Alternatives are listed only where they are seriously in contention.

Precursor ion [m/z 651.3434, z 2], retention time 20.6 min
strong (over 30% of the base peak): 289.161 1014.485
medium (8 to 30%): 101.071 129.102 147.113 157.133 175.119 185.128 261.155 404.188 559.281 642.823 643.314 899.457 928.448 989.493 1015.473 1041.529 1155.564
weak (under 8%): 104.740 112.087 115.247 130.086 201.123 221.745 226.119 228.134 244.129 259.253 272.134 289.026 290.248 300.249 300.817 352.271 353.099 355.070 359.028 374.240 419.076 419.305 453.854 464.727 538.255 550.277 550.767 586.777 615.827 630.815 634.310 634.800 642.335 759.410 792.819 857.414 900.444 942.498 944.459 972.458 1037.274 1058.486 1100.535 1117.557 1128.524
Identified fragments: 147.113 [y1] | 261.155 [y2] | 374.240 [y3] | 759.410 [y6] | 989.493 [y8] | 1117.557 [y9] | 559.281 [y9 2+] | 615.827 [y10 2+] | 185.128 [b2] | 928.448 [b8] | 464.727 [b8 2+] | 1041.529 [b9] | 1155.564 [b10] | 129.102 [y1-H2O] | 130.086 [y1-NH3] | 244.129 [y2-NH3] | 1100.535 [y9-NH3] | 550.277 [y9-H2O 2+] | 550.767 [y9-NH3 2+] | 157.133 [a2] | 642.335 [precursor-H2O 2+] | 101.071 [immonium Q] | 112.087 [immonium R-NH3]
Best hit: ALQTERNDLNK
Confidence in the match: 99%
Modified residues: none
Formula: C53H92N18O20
Mass error: -1.0 ppm
Share of listed intensity explained: 38%
Source protein: Alpha-taxilin (TXLNA, P40222)
Location: 473-483
Observed mass: 1300.672 Da

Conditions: Sample organism: Homo sapiens. Sample details: strain: HEK293; material: cell lysate; extract: GFP-Trap affinity pull-down. Digestion protease: trypsin. The instrument was Q Exactive HF-X, and the fragmentation method was HCD.